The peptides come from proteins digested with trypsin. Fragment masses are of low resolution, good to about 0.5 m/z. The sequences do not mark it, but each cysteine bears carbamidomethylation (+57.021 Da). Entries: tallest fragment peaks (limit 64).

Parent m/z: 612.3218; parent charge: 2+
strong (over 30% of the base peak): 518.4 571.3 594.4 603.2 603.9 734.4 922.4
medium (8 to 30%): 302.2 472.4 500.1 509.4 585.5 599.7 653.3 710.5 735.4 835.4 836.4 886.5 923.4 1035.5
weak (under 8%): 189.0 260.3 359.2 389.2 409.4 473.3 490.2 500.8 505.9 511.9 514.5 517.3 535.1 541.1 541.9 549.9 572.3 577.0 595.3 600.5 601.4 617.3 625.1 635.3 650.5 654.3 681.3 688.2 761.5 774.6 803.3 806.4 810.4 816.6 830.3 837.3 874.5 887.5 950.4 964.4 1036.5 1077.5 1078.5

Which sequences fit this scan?
GMLSTYPDVLK 99%

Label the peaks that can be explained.
- 922.4: y_8+
- 603.2: precursor-H2O++
- 734.4: y_6+
- 571.3: y_5+
- 518.4: y_9++
- 835.4: y_7+
- 735.4: y_6+ M+1
- 923.4: y_8+ M+1
- 1035.5: y_9+
- 302.2: b_3+
- 653.3: b_6+
- 836.4: y_7+ M+1
- 509.4: y_9-H2O++
- 635.3: b_6-H2O+
- 490.2: b_5+
- 572.3: y_5+ M+1
- 389.2: b_4+
- 1077.5: b_10+
- 964.4: b_9+
- 1036.5: y_9+ M+1
- 359.2: y_3+
- 260.3: y_2+
- 189.0: b_2+
- 1078.5: b_10+ M+1
- 654.3: b_6+ M+1

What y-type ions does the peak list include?
y2, y3, y5, y6, y7, y8 and y9.

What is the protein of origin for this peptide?
Sorting nexin-33 (CGI_10012219, K1PNG7), residues 550 to 560 (shared; other genes: 3).

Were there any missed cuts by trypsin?
None.

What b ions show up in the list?
b2, b3, b4, b5, b6, b9 and b10.